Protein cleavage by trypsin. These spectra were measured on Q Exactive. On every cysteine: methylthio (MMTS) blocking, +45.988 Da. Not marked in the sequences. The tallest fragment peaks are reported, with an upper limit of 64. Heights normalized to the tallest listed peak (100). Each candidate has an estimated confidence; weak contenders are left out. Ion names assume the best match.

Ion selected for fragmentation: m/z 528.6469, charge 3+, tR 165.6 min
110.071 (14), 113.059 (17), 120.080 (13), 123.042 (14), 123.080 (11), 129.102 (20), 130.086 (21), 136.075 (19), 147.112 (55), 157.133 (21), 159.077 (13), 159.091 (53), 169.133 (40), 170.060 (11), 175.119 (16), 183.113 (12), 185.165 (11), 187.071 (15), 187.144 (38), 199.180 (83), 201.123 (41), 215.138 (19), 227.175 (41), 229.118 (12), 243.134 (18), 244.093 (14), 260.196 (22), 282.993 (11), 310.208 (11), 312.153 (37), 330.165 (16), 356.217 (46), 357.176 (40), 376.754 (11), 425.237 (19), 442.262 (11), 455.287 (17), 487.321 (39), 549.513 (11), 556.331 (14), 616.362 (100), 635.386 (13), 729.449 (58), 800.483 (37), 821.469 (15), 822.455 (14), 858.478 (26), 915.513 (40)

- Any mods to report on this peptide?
  No, nothing to report.

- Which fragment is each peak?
  147.11 is y1, 260.20 is y2, 187.14 is y3++, 487.32 is y4, 616.36 is y5, 729.45 is y6, 800.48 is y7, 915.51 is y8, 227.18 is b2, 356.22 is b3, 455.29 is b4, 556.33 is b5, 129.10 is y1-H2O, 130.09 is y1-NH3, 199.18 is a2, 159.08 is int DA-CO, 183.11 is int VT-H2O, 187.07 is int DA, 201.12 is int VT, 215.14 is int TL, 229.12 is int EV, 243.13 is int IE, 244.09 is int EN, 312.15 is int EVT-H2O, 330.17 is int EVT, 357.18 is int LEN

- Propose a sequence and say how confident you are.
  IIEVTLDALENILK (very high)

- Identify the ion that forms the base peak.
  The annotation at m/z 616.362 is y5, which stands for the last 5 residues (ENILK), charge 1+.